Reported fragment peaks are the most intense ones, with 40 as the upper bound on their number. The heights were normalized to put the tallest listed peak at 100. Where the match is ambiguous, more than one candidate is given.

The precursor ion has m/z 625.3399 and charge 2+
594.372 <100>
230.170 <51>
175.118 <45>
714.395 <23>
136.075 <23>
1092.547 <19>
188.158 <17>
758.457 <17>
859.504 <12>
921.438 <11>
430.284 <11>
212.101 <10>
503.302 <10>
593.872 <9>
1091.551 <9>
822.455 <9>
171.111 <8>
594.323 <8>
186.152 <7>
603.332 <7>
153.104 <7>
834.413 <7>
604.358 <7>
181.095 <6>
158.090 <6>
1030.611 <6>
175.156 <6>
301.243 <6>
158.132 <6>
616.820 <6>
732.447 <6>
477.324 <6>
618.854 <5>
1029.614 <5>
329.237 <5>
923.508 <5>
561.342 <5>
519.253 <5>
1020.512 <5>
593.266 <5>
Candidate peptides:
1) (+229.16)-VSSPNPTYR [almost certain, 99%]
Modifications: a TMT 6/10/11-plex tag on the N-terminus
Formula: C52[13C]4H89N14[15N]O17
Mass error: -1.0 ppm
Matched intensity: 38%
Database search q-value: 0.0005
Protein: Anaphase promoting complex (APC) subunit 2 (HaLaN_04339, A0A699YJ12)
Residues: 205-213
Precursor neutral mass: 1248.665 Da
Order taken from the database: P4-N5, P6-Y8
Assigned peaks:
136.08 immonium Y
158.09 y1-NH3
175.12 y1
230.17 intact tag
301.24 a1
329.24 b1
503.30 b3
519.25 y4-NH3
616.82 parent-NH3++
714.40 b5
834.41 y7
921.44 y8

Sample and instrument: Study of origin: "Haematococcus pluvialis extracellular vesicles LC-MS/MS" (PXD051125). The sample: organism: Haematococcus pluvialis; material: extracellular vesicles from culture medium; treatment: high light (350 µmol/m2/s) and sodium acetate (45 mM) stress; extract: exosome protein extraction kit, tryptic peptides; method: TMT labelling, HPLC fractionation, LC-MS/MS. Digested with trypsin.